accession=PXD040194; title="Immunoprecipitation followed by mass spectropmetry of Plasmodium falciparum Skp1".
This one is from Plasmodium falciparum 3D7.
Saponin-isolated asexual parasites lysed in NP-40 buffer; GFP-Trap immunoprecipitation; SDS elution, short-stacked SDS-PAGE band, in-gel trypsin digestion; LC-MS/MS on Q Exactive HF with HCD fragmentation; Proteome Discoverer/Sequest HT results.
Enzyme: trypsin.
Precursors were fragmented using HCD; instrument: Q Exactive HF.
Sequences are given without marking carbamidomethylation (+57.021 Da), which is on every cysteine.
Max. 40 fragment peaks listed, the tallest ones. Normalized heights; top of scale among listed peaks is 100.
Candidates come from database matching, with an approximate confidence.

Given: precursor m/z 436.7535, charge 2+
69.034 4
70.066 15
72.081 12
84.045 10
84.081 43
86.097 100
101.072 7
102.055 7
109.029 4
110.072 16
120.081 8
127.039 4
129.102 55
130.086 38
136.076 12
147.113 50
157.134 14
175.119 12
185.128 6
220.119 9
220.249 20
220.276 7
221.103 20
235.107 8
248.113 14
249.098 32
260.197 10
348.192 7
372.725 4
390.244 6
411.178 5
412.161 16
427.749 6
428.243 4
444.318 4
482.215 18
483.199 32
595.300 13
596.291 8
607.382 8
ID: QHYALIK
Confidence in the match: 99%
Modifications: none
Calculated mass: 871.4916 Da
Explained intensity: 79%
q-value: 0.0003
Protein: Uncharacterized protein (PF3D7_0501000, Q8I490)
Position in protein: 165-171
Organism: Plasmodium falciparum
Precursor neutral mass: 871.492 Da
Peak identities:
69.034 4 none
70.066 15 none
72.081 12 none
84.045 10 imm(Q-NH3)
84.081 43 imm(K-NH3)
86.097 100 imm(L/I)
101.072 7 a1
102.055 7 none
109.029 4 none
110.072 16 imm(H)
120.081 8 none
127.039 4 none
129.102 55 y1-H2O
130.086 38 y1-NH3
136.076 12 imm(Y)
147.113 50 y1
157.134 14 internal AL-CO
175.119 12 none
185.128 6 internal AL
220.119 9 none
220.249 20 none
220.276 7 none
221.103 20 none
235.107 8 internal YA
248.113 14 b2-H2O
249.098 32 b2-NH3
260.197 10 y2
348.192 7 internal YAL
372.725 4 y6++
390.244 6 none
411.178 5 b3-H2O
412.161 16 b3-NH3
427.749 6 parent-H2O++
428.243 4 parent-NH3++
444.318 4 y4
482.215 18 b4-H2O
483.199 32 b4-NH3
595.300 13 b5-H2O
596.291 8 none
607.382 8 y5